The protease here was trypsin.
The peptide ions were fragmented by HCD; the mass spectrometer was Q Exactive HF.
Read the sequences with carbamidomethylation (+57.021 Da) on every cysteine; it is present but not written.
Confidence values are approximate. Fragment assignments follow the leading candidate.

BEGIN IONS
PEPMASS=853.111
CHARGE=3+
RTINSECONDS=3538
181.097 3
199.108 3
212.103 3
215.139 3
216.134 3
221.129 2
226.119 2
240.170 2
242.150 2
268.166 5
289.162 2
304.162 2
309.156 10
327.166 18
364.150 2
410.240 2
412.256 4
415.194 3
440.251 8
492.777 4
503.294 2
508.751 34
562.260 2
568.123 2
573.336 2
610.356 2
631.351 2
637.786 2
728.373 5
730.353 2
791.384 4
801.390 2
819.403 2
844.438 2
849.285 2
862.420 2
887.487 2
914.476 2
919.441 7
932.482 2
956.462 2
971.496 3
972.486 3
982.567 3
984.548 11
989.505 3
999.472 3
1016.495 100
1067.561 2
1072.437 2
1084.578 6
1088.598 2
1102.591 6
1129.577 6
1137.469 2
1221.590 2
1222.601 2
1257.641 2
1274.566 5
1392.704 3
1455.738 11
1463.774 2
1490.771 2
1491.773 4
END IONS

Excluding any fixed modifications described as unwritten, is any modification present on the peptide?
No modifications to list.

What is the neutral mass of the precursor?
Subtract 1.00728 from the m/z and multiply the result by 3: 2556.311 Da.

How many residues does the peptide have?
25 amino acid residues.

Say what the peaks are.
289.162 = y2 +NR, 503.294 = y4 +TI, 631.351 = y5 +Q, 791.384 = y6 +C, 862.420 = y7 +A, 919.441 = y8 +G, 1016.495 = y9 +P, 508.751 = y9²⁺, 1129.577 = y10 +I, 1257.641 = y11 +Q, 1455.738 = y13 +PT, 728.373 = y13²⁺, 415.194 = b5, 562.260 = b6 +F, 819.403 = b9 +SVA, 932.482 = b10 +L, 989.505 = b11 +G, 1102.591 = b12 +I, 999.472 = y9-NH3, 212.103 = b3-H2O, 730.353 = b8-H2O, 801.390 = b9-H2O, 914.476 = b10-H2O, 971.496 = b11-H2O, 972.486 = b11-NH3, 1084.578 = b12-H2O, 181.097 = int. PT-H2O, 199.108 = int. PT, 215.139 = int. TI, 226.119 = int. PGA, 242.150 = int. QI, 268.166 = int. GIP, 309.156 = int. PTQ-H2O, 327.166 = int. PTQ, 440.251 = int. IPTQ

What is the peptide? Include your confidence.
{"GTANAFSVALGIPTQIPGACQTINR": "99%"}

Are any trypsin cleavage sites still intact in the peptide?
Zero.